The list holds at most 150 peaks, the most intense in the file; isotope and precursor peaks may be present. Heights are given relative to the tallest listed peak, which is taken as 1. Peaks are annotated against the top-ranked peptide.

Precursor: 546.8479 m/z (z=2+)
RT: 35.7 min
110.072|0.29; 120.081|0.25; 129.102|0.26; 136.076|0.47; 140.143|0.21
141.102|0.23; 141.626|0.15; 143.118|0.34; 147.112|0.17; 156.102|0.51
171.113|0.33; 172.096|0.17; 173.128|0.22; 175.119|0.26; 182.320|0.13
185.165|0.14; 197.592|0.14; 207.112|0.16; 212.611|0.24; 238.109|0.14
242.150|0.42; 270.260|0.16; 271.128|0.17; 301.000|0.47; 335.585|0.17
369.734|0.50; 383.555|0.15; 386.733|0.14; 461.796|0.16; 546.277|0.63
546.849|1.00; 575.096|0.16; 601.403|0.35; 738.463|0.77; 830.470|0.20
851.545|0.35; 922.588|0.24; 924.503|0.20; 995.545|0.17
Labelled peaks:
ion	m/z
y1 +R	175.119
y4 +K[Lactyl]II	601.403
y5 +H	738.463
y5++	369.734
y6 +L	851.545
y7 +A	922.588
y7++	461.796
b2 +GL	171.113
b3 +A	242.150
a2	143.118
precursor++	546.849
immonium H	110.072
Putative peptide: GLALHK[Lactyl]IIR
Reliability: 85%
Modified residues: lactylation on K6; Elemental formula: C50H89N15O12; Monoisotopic mass: 1091.6815 Da; Cleavages seen: 5 of 8; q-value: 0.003; Precursor neutral mass: 1091.681 Da; Order not fixed by the main ion series: G1-L2, K6-I8

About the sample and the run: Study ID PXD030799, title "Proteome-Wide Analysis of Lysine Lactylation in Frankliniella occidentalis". The material is from Frankliniella sp. BIOUG14947-G11. Survey of lysine lactylation across the proteome of the western flower thrips, a vector of plant viruses. Whole thrips proteins were digested and lactylated peptides were enriched with an anti-lactyllysine antibody; there are no experimental groups. Sample conditions: material: whole insect; extract: anti-lactyllysine immunoaffinity enrichment. The peptides come from proteins digested with trypsin. The mass spectrometer used was Q Exactive HF, with HCD as the fragmentation method.